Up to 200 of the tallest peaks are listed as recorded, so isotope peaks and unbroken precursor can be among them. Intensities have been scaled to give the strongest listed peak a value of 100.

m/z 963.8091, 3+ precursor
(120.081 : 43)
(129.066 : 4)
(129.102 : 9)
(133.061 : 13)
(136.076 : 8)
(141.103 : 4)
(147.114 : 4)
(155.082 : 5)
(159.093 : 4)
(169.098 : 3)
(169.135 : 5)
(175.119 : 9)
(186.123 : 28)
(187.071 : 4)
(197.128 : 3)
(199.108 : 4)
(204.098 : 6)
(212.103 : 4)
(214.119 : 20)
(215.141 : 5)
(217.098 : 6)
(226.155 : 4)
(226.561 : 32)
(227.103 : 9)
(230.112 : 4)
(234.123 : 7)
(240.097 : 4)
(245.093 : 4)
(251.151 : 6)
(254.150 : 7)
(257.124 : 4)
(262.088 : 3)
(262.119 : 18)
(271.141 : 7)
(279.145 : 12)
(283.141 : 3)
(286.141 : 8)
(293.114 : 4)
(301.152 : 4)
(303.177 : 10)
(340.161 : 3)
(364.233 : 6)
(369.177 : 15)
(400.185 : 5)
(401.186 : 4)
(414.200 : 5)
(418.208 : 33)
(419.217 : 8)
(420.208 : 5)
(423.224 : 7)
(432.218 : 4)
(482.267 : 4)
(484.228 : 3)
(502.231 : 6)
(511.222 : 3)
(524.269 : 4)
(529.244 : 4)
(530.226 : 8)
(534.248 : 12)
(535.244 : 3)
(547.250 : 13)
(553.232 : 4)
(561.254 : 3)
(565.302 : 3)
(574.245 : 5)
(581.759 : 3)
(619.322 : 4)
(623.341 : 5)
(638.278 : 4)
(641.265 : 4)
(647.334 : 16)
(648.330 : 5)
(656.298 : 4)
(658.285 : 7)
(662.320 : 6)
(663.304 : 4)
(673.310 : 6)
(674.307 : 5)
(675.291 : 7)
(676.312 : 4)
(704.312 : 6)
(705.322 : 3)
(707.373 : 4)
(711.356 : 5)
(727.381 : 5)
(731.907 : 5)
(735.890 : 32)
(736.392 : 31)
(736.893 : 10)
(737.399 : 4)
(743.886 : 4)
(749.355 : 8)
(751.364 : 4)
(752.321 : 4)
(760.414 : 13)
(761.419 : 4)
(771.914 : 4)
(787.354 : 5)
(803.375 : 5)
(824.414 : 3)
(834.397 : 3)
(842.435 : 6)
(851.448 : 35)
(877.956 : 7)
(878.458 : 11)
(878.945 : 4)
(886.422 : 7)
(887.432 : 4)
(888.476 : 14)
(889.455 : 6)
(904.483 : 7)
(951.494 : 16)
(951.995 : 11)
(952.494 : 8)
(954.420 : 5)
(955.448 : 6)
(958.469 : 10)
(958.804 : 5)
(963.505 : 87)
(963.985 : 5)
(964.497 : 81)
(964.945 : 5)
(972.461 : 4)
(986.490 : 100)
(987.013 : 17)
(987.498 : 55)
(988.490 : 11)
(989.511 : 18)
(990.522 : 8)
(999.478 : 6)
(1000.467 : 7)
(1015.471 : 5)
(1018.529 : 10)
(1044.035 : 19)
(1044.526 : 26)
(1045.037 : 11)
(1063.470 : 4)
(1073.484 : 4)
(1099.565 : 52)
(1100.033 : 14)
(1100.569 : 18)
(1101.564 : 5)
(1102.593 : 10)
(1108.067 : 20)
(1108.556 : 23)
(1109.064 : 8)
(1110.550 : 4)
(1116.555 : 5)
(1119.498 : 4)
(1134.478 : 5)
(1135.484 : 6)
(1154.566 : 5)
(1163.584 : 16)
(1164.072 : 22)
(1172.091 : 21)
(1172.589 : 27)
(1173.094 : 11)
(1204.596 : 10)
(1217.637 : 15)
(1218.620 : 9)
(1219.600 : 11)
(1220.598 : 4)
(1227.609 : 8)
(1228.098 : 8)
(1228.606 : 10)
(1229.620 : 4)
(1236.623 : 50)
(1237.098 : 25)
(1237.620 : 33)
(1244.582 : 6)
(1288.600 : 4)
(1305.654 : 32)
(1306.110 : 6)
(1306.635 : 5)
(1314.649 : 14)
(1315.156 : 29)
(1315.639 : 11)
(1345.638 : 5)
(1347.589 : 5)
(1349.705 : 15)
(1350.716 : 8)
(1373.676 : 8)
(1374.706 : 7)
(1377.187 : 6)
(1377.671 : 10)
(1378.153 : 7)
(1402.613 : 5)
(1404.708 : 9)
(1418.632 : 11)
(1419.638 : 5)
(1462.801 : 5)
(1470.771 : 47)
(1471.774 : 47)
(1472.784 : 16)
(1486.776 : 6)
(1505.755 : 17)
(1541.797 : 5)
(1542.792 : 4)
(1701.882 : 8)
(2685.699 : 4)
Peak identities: y1 175.119 | y2 303.177 | y3 432.218 | y4 561.254 | y5 662.320 | y8 986.490 | y9 1099.565 | y10 1236.623 | y11 1349.705 | y12 1462.801 | y12^2 731.907 | y14^2 877.956 | y15^2 951.494 | y16^2 987.013 | y17^2 1044.035 | y18^2 1108.067 | y19^2 1172.091 | y21^2 1314.649 | b2 262.119 | b3 418.208 | b4 547.250 | b6 803.375 | y10-H2O 1218.620 | y10-NH3 1219.600 | y19-NH3^2 1163.584 | y20-H2O^2 1227.609 | y21-H2O^2 1305.654 | b2-NH3 245.093 | b4-H2O 529.244 | b4-NH3 530.226 | b5-NH3 658.285 | a2 234.123 | internal LT-H2O 197.128 | internal PN 212.103 | internal LT 215.141 | internal LH 251.151 | internal QQ 257.124 | internal NK[Formyl] 271.141 | internal K[Formyl]E 286.141 | internal YE 293.114 | internal ILH 364.233 | internal NK[Formyl]E 400.185 | internal K[Formyl]EQ 414.200 | internal AFYE 511.222 | F immonium 120.081 | Y immonium 136.076 | y14^2 iso1 878.458 | y15^2 iso1 951.995 | y15^2 iso2 952.494 | y8 iso1 987.498 | y9 iso1 1100.569 | y9 iso2 1101.564 | y19^2 iso1 1172.589 | y19^2 iso2 1173.094 | y10-NH3 iso1 1220.598 | y10 iso1 1237.620 | y21^2 iso1 1315.156 | y11 iso1 1350.716
Shortlist:
1. FNK[Formyl]EQQNAFYEILHLPNLTEEQR (0.90)
Modified residues: formylation on K3
Elemental formula: C129H193N35O41
Mass error: -1.3 ppm
Backbone bonds with an ion: 18 of 22
Source protein: Immunoglobulin G-binding protein A (spa, P38507)
Protein positions: 274-296
Organism: Staphylococcus aureus
Measured neutral mass: 2888.405 Da

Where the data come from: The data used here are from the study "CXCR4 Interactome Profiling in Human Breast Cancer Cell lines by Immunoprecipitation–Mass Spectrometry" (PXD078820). The sample originates from Homo sapiens. Experimental condition: material: breast cancer cells; treatment: IgG control immunoprecipitation. The digesting enzyme was trypsin. Setup: Q Exactive HF, HCD.